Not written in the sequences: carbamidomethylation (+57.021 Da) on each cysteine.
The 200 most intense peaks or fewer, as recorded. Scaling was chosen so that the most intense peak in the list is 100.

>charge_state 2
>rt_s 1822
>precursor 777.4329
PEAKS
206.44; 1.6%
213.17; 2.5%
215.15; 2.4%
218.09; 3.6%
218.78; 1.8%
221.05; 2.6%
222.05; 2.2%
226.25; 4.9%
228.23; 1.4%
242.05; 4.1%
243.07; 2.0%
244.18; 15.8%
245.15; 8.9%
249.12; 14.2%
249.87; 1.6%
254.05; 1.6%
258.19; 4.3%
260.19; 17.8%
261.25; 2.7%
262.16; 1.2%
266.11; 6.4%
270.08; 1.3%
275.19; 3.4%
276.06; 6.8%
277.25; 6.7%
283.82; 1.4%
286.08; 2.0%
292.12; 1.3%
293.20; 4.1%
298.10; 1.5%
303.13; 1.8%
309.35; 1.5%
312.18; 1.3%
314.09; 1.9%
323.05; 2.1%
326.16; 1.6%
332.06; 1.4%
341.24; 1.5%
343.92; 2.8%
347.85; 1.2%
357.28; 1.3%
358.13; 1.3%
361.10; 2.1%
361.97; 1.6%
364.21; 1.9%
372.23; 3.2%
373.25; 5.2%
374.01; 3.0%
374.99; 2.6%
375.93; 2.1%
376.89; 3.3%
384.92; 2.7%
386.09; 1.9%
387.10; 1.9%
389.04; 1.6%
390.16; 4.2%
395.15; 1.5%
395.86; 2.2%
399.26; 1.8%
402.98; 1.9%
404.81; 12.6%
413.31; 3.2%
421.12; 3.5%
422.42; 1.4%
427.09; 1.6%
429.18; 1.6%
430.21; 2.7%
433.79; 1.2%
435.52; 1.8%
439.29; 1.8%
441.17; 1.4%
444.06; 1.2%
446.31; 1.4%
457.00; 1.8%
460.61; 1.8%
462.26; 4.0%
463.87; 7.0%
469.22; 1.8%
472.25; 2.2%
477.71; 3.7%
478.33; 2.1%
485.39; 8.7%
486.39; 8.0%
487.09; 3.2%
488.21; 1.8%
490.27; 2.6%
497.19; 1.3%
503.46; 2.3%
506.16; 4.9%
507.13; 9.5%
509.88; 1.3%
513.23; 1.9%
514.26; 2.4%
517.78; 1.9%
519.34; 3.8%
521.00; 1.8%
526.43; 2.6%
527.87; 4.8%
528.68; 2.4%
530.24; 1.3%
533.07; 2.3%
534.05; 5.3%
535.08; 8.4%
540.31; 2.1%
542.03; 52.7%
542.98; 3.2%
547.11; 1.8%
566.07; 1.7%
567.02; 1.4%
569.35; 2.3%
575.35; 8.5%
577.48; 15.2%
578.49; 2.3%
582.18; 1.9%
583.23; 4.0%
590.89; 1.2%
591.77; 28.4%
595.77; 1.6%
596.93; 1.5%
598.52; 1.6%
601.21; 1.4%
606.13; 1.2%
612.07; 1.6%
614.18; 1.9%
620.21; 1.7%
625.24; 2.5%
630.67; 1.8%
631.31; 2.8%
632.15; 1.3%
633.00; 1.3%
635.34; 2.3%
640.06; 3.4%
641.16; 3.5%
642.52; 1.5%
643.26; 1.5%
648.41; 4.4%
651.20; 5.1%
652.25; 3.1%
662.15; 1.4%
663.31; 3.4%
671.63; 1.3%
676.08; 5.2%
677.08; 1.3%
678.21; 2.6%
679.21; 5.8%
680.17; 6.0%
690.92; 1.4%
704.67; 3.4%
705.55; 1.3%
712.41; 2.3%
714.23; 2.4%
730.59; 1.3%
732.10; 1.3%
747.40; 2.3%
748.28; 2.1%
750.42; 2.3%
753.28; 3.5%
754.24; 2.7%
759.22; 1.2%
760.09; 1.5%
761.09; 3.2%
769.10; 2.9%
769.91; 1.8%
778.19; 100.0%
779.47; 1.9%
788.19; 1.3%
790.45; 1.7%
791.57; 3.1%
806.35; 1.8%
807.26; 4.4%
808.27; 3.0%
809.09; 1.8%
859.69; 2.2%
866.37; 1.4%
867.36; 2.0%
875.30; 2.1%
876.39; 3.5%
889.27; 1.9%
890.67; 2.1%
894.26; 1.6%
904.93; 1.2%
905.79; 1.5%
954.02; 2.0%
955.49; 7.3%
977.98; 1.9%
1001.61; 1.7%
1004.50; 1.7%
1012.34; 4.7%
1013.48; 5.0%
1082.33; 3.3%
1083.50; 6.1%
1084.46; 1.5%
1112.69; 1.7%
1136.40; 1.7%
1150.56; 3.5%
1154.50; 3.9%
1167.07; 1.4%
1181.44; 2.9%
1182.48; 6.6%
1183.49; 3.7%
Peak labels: 260.19 [y2+ +IK], 373.25 [y3+ +I], 472.25 [y4+ +V], 747.40 [y6+ +FQ], 1012.34 [y8+ +HQ], 575.35 [y9++ +H], 542.03 [b4+], 679.21 [b5+ +H], 807.26 [b6+ +Q], 1082.33 [b8+ +FQ], 1181.44 [b9+ +V], 591.77 [b9++], 662.15 [b5-NH3+], 249.12 [a2+], 651.20 [a5+], 542.98 [b4+ M+1]
Best hit: LYQHHQFQVIIK (99%)
Mass error: -0.1 ppm; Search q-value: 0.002; From protein: Glycine--tRNA ligase alpha subunit (glyQ, P54380); Taxon: Bacillus subtilis; Order not shown by the fragments: L1-Q3, F7-Q8, I11-K12

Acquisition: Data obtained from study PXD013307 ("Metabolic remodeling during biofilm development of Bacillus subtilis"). Derived from Bacillus subtilis subsp. subtilis NCIB 3610 = ATCC 6051 = DSM 10. Recorded for this sample: strain: NCIB 3610; material: pellicle biofilm cells; time: 28 h. Proteins were cut into peptides with trypsin. Precursors were fragmented using HCD. Fragments were measured at unit resolution, so match them within 0.5 m/z.